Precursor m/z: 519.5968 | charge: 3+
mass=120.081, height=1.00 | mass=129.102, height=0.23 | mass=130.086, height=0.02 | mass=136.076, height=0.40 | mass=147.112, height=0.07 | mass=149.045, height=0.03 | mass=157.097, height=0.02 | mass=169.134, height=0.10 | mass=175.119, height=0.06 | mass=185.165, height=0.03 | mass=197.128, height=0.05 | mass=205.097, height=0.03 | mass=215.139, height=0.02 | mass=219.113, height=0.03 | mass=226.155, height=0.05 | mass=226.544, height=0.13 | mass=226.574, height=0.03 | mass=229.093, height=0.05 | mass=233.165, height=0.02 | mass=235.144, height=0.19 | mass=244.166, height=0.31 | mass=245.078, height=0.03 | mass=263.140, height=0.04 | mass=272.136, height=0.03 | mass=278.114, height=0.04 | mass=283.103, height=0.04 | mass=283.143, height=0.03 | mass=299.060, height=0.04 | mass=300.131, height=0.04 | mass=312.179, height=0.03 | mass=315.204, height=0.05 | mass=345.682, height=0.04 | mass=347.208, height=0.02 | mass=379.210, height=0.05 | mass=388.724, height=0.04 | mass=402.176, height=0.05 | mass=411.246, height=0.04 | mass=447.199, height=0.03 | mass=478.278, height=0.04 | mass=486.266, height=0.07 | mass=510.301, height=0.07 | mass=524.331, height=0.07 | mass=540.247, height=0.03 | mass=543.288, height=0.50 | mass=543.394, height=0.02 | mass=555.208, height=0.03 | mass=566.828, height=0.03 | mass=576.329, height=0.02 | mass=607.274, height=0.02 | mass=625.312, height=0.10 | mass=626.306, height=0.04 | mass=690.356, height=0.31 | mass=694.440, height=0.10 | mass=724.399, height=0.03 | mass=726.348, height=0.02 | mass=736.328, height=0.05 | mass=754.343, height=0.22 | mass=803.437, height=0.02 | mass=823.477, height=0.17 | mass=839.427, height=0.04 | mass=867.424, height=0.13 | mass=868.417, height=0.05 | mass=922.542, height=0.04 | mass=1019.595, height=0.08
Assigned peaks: 147.112 = y1, 244.166 = y2, 315.204 = y3, 486.266 = y5, 543.288 = y6, 690.356 = y7, 345.682 = y7²⁺, 803.437 = y8, 347.208 = b3, 754.343 = b6, 867.424 = b7, 129.102 = y1-H2O, 130.086 = y1-NH3, 226.155 = y2-H2O, 736.328 = b6-H2O, 726.348 = a6, 839.427 = a7, 205.097 = internal-FG, 219.113 = internal-AF, 229.093 = internal-GGN, 245.078 = internal-DE, 300.131 = internal-GGNA, 555.208 = internal-FYDE, 120.081 = immonium F, 136.076 = immonium Y
Peptide call: KAFYDELFGGNAPK, very strong
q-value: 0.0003 | Source protein: 2-C-methyl-D-erythritol 2,4-cyclodiphosphate synthase (ispF, H9U9N6) | Residues: 23-36 | Observed mass: 1555.769 Da

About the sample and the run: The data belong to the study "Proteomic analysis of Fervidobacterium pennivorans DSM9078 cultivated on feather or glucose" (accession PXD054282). organism=Fervidobacterium pennivorans DSM 9078. The sample: strain: DSM 9078; genome: CP003260. Protease: trypsin. Instrument used: Orbitrap Exploris 480.